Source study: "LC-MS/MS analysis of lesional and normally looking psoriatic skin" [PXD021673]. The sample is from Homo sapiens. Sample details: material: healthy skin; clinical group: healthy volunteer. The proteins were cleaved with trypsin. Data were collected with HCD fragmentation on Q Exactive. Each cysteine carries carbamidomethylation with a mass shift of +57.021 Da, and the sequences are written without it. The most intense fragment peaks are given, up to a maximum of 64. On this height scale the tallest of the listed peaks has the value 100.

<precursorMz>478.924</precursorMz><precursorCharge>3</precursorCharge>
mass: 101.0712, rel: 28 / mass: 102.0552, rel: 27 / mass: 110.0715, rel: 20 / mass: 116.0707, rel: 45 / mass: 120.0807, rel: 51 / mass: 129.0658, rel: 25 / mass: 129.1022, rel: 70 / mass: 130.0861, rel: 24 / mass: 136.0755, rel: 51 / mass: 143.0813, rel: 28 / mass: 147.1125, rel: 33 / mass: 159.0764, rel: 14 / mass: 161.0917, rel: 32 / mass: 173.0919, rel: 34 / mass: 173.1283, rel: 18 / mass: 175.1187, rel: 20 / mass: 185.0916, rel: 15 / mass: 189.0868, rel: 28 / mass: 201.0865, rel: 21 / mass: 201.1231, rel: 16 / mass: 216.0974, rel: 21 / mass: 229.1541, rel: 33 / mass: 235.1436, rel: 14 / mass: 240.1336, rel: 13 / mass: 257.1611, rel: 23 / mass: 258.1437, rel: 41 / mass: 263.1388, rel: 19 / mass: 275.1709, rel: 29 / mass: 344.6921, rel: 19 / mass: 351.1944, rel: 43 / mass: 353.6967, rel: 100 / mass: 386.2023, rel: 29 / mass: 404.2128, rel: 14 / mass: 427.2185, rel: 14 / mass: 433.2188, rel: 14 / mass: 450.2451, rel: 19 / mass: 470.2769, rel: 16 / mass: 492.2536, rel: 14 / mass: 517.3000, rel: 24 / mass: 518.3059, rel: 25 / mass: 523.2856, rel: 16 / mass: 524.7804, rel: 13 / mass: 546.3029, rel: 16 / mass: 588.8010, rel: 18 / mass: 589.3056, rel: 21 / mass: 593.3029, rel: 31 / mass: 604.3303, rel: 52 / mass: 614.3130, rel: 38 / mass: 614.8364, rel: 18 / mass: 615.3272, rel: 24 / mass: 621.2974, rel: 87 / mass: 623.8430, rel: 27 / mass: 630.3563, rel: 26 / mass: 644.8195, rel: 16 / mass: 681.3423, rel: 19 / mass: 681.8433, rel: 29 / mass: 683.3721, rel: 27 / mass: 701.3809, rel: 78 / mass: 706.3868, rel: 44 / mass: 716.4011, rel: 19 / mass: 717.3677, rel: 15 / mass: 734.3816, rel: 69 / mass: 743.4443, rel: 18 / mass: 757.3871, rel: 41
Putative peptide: STFRELPSLEQK
Probability: 99%
Modifications: none; Molecular formula: C63H103N17O21; Theoretical neutral mass: 1433.7514 Da; Explained intensity: 56%; Cleavages seen: 9 of 11; Organism: Homo sapiens; Residues the ladder does not order: S1-T2, F3-R4
Marked peaks: 621.2974 b5, 701.3809 y6, 129.1022 y1-H2O, 734.3816 b6, 604.3303 y5, 120.0807 immonium F, 706.3868 a6, 351.1944 y6++, 258.1437 y2-NH3, 147.1125 y1, 161.0917 a2, 593.3029 a5, 275.1709 y2, 386.2023 y3-H2O, 101.0712 immonium Q, 189.0868 b2, 623.8430 y10++, 102.0552 immonium E, 683.3721 y6-H2O, 615.3272 y10-NH3++, 130.0861 y1-NH3, 517.3000 y4, 257.1611 y2-H2O, 614.8364 y10-H2O++, 173.1283 int. SL-CO, 201.1231 int. SL, 546.3029 int. FREL, 185.0916 int. PS, 492.2536 b4, 404.2128 y3, 427.2185 int. ELPS, 433.2188 int. FRE